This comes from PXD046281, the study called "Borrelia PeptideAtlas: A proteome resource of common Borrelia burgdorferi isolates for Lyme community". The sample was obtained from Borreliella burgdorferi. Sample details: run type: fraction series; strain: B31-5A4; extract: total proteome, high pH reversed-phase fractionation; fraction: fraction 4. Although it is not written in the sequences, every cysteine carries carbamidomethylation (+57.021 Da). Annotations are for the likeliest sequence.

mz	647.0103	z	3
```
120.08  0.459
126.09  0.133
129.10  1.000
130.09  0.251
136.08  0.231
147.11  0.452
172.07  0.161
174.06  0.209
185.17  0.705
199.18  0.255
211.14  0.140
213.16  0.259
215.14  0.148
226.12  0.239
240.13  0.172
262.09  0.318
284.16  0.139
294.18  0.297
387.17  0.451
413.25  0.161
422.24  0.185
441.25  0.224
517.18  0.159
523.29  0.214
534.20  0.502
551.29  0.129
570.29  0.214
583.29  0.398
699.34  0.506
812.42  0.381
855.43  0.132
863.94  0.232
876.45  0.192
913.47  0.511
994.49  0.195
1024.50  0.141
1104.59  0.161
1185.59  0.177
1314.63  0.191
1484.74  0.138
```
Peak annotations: y1-H2O = 129.10 | y7 = 913.47 | y5 = 699.34 | imm(F) = 120.08 | y1 = 147.11 | y6 = 812.42 | y2 = 294.18 | y1-NH3 = 130.09 | y3 = 441.25 | y4 = 570.29 | y11 = 1314.63 | y10 = 1185.59 | y8-NH3 = 1024.50
Call: [Acetyl]-VLNKKEGSQTLEEFFK (confidence 98%)
Mods: acetylation on the N-terminus | Calculated monoisotopic mass: 1938.0098 Da | Explained intensity: 43% | Stretches of unproven order: V1-K5, G7-Q9